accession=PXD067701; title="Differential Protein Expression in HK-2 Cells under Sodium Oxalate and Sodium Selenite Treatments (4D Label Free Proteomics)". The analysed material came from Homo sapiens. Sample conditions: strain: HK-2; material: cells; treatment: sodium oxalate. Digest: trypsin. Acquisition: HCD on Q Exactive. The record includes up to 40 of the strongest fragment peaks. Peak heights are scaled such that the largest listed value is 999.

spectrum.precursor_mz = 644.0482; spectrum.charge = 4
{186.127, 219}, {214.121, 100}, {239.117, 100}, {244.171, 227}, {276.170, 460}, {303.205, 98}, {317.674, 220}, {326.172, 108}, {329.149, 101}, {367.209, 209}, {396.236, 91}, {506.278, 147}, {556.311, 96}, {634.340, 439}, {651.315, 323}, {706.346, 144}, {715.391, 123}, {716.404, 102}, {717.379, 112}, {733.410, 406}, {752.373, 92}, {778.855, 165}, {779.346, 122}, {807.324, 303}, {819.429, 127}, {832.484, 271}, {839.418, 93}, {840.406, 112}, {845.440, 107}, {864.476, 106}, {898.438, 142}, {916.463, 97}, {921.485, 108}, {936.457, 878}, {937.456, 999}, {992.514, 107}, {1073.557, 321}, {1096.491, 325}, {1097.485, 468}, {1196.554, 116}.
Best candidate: KFDDGEDPLDAESQQGGGGNPFHR
Confidence in the match: weak, 60%
Competing matches: none in contention
Precursor neutral mass: 2572.164 Da
Explained peaks: 898.438 [y9], 778.855 [y15++], 276.170 [b2], 807.324 [b7]